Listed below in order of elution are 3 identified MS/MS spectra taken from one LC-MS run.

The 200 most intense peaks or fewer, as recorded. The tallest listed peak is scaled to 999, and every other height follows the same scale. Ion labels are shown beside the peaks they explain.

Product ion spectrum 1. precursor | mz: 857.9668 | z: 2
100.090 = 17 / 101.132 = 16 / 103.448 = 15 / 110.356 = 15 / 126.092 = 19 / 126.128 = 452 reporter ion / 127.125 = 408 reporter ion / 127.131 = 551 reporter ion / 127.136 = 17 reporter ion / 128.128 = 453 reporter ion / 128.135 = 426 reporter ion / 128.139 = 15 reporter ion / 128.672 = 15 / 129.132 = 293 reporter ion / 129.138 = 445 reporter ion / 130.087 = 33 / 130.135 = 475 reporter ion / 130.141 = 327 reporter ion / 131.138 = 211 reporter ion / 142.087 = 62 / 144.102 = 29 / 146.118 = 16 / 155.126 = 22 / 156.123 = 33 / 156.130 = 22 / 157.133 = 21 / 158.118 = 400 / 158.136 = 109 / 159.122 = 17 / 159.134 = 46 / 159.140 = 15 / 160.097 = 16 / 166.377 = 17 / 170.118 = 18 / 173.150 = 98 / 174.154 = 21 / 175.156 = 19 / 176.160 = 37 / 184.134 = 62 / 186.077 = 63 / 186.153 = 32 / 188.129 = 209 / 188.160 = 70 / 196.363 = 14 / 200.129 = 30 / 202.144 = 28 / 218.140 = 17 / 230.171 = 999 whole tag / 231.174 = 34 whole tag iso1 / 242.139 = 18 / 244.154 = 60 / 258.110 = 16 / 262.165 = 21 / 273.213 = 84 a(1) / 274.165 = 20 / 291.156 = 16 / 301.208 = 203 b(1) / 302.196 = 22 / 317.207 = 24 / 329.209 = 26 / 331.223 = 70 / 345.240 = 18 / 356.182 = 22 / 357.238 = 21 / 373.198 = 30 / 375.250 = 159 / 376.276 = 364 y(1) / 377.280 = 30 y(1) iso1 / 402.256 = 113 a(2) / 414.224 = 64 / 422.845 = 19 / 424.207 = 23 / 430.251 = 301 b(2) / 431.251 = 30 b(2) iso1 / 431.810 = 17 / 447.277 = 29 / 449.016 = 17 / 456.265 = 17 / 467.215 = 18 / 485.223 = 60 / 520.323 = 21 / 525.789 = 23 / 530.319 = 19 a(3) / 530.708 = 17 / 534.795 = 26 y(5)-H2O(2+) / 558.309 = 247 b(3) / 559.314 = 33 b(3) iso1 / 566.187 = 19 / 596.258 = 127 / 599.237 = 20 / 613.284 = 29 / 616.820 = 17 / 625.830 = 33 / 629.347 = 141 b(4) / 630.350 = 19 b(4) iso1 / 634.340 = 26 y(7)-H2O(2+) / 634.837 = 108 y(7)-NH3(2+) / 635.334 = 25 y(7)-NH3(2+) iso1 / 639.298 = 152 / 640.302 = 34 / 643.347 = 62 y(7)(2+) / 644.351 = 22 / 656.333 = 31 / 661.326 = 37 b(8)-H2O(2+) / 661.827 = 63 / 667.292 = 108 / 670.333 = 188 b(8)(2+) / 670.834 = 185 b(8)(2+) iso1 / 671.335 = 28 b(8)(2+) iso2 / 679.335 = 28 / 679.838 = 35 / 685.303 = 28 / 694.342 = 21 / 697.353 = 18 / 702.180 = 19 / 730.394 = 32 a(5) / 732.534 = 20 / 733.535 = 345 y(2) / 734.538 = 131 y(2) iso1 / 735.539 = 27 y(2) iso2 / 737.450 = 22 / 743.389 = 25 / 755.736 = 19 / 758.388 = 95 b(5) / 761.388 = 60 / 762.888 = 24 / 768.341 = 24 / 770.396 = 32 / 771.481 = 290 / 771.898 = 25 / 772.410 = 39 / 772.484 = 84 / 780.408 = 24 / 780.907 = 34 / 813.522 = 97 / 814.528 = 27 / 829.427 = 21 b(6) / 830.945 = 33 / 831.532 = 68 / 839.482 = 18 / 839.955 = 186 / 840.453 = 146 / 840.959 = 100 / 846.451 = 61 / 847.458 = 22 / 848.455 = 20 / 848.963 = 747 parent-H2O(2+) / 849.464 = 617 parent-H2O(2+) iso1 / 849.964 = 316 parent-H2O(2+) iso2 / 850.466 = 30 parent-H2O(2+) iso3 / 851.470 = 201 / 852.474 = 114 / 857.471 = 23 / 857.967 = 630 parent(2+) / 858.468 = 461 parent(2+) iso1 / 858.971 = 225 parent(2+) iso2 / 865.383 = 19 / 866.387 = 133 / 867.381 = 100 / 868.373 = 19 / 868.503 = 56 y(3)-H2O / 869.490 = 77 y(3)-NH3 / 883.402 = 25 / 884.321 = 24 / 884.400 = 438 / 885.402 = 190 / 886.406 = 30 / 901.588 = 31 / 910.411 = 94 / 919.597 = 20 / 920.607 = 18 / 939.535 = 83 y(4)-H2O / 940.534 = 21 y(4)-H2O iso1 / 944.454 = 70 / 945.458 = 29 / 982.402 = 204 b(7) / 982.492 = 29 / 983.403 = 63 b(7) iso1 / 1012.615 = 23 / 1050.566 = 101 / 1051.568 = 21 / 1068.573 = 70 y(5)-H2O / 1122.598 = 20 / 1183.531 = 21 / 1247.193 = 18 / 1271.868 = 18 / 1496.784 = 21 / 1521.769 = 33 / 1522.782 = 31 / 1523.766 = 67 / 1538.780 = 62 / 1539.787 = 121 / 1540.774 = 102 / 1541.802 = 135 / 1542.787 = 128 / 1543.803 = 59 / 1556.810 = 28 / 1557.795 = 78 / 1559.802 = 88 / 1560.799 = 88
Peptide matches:
* [TMT6plex]-AEQAEADK[TMT6plex]K[TMT6plex] and a calcium ion in place of two protons (+37.947 Da), position not fixed by the fragments: 0.90

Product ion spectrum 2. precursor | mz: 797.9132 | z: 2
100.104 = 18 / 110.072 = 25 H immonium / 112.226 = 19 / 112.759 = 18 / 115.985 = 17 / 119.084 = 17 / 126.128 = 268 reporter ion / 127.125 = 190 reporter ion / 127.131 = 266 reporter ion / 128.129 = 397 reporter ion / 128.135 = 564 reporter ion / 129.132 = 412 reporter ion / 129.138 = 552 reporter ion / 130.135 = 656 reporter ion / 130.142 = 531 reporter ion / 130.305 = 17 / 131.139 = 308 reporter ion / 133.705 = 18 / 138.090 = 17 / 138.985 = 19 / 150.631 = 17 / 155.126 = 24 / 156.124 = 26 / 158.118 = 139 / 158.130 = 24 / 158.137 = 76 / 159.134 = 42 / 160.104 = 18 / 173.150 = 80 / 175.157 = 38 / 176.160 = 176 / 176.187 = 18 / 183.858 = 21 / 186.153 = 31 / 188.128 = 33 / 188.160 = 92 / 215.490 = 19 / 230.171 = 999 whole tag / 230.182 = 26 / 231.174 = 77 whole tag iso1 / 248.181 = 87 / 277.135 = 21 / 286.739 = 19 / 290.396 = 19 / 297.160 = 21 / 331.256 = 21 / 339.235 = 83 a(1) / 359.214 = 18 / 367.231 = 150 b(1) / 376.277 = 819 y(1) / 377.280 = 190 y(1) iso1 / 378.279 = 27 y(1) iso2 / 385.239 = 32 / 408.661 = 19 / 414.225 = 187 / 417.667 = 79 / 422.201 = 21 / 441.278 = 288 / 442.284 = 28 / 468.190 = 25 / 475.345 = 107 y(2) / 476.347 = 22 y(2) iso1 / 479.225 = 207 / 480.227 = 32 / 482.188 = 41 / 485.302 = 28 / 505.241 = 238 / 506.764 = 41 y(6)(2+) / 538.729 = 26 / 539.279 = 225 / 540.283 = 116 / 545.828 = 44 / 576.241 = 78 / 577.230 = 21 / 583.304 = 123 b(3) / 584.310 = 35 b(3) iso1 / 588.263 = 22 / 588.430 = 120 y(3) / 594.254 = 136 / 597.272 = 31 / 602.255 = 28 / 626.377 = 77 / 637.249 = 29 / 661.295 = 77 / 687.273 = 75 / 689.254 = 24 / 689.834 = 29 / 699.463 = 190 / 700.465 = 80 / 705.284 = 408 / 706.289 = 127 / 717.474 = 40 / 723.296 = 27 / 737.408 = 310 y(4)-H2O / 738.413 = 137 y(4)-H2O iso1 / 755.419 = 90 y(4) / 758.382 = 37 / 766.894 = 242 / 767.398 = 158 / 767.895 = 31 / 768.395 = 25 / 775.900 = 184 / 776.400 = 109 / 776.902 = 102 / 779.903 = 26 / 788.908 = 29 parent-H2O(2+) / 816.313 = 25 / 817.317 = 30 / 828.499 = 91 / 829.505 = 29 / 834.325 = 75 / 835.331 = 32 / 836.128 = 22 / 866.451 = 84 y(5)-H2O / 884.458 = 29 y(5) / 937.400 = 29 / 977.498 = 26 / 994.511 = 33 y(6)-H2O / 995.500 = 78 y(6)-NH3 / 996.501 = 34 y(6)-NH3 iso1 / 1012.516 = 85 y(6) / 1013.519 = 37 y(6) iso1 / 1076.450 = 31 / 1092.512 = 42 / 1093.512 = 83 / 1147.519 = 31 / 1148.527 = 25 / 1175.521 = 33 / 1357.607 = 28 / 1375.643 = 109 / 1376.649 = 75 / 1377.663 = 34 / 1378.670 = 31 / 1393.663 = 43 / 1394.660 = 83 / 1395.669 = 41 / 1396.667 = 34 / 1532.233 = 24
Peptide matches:
* [TMT6plex]-HTDQEELVK[TMT6plex] with a calcium ion in place of two protons (+37.947 Da) (unlocalised): 0.90

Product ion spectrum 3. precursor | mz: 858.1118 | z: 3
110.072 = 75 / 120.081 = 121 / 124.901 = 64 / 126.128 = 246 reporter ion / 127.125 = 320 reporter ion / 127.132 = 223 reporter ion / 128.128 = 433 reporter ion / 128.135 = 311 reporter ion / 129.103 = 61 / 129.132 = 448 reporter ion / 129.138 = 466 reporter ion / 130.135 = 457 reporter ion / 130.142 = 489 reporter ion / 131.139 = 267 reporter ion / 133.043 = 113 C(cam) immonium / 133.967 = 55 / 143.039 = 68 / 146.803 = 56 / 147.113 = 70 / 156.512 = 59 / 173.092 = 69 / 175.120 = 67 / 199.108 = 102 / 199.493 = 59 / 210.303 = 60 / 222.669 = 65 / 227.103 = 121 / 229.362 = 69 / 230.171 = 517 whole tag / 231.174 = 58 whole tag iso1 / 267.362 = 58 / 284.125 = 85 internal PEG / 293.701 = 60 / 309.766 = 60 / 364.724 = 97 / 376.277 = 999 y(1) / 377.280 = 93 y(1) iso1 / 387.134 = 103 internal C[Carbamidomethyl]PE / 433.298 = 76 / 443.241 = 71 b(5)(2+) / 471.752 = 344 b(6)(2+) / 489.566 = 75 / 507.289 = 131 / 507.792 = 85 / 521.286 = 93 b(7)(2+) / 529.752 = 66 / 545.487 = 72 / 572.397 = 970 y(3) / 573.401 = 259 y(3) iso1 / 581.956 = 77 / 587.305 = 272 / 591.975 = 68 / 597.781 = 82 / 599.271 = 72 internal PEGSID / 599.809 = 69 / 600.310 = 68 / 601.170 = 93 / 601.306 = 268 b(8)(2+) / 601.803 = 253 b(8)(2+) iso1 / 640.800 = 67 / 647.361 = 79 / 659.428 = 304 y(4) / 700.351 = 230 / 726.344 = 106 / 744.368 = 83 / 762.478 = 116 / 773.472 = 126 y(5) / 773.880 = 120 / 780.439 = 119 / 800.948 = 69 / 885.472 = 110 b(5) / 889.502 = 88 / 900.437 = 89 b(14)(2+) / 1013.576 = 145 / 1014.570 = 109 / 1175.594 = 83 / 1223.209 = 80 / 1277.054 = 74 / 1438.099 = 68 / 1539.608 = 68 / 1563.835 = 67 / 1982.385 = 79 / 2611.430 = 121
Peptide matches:
* [TMT6plex]-RNQQEGVC[Carbamidomethyl]PEGSIDNSPVK[TMT6plex]: 0.90
Explained intensity: 65%
Residues whose order the peaks leave open: R1-E5, P9-D14, P17-V18

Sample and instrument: Species of origin: Mus musculus. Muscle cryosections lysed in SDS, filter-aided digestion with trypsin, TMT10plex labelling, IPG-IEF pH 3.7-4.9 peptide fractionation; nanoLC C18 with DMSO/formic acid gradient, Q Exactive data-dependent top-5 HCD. The sample: strain: C57BL/6 background; material: tibialis anterior muscle; health: mixed: healthy and Duchenne muscular dystrophy models; time: 80 weeks of age; multiplexed genotypes: wild type, mdx, mdx52 (3 mice each); fraction: IEF fraction 61. Proteins were digested with trypsin. Fragmentation by HCD; spectra measured on Q Exactive.